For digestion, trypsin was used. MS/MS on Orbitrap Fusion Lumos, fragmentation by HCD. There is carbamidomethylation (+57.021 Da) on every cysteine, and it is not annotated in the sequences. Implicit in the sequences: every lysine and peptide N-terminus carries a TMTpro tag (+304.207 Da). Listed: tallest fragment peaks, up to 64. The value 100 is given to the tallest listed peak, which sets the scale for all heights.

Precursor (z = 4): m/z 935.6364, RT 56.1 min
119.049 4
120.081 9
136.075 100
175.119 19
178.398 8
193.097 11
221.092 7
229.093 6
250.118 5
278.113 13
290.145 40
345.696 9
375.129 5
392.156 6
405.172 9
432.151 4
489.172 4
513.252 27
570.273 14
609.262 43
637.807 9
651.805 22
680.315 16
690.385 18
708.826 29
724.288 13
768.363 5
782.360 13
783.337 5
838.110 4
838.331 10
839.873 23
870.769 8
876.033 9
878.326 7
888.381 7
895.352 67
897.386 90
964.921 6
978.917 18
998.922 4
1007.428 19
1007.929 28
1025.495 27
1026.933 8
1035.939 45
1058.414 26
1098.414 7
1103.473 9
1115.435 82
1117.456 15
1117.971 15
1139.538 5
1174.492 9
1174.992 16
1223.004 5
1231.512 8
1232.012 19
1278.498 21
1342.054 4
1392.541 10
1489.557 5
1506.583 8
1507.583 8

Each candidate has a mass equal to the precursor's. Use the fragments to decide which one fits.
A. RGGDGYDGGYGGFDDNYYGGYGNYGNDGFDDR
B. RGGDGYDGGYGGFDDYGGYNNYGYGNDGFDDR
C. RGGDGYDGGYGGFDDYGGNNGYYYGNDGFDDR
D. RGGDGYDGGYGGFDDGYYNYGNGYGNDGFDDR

B fits best. The counts of b and y ions that match are 25 for A, 29 for B, 23 for C and 22 for D.

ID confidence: almost certain
Fragment ions:
120.08,immonium F
136.08,immonium Y
175.12,y1
193.10,internal-GY-CO
221.09,internal-GY
229.09,internal-NN
250.12,internal-YN-CO
278.11,internal-YN
290.15,y2
345.70,b4++
392.16,internal-YNN
405.17,y3
513.25,b7++
570.27,b9++
609.26,y5
651.81,b10++
680.32,b11++
690.39,b4
708.83,b12++
724.29,y6
782.36,b13++
838.33,y7
839.87,b14++
878.33,y8-NH3
888.38,b15-H2O++
895.35,y8
897.39,b15++
978.92,b16++
998.92,b17-NH3++
1007.43,b17++
1007.93,b17++ 13C
1025.50,b7
1026.93,b18-H2O++
1035.94,b18++
1058.41,y9
1098.41,y10-NH3
1115.44,y10
1139.54,b9
1174.49,b20++
1174.99,b20++ 13C
1223.00,b21-NH3++
1231.51,b21++
1232.01,b21++ 13C
1278.50,y11
1392.54,y12
1489.56,y13-NH3
1506.58,y13
1507.58,y13 13C